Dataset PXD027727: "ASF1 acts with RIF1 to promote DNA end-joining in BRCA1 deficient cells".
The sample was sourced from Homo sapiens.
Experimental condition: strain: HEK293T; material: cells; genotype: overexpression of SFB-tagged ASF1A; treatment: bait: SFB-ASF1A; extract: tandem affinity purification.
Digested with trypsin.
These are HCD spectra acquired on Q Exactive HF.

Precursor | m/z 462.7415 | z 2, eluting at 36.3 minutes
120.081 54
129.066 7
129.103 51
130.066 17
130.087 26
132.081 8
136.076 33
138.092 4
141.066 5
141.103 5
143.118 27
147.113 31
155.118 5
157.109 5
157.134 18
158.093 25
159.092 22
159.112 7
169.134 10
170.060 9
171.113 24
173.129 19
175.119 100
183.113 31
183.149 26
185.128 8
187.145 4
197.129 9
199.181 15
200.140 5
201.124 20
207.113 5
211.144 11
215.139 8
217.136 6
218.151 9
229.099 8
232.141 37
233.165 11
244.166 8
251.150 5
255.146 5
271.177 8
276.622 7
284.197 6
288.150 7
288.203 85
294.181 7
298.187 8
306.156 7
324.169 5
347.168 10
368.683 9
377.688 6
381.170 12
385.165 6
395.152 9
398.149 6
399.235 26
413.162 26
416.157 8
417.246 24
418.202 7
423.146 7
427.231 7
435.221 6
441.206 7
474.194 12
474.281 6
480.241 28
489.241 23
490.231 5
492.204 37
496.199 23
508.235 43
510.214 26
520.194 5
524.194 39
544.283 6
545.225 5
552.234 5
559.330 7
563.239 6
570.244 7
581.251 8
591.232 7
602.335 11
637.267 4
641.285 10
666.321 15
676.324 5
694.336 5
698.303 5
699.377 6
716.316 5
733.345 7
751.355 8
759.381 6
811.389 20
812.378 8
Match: KVM(ox)DM(ox)IR
Estimated probability: 45%
Runners-up: ITSFEEAK (10%)
The evidence is split between these peptides.
Precursor neutral mass: 923.468 Da
Fragment assignments for the first candidate: 175.119 (y1), 288.203 (y2), 490.231 (b4), 637.267 (b5), 157.109 (y1-H2O), 158.093 (y1-NH3), 271.177 (y2-NH3), 211.144 (b2-NH3)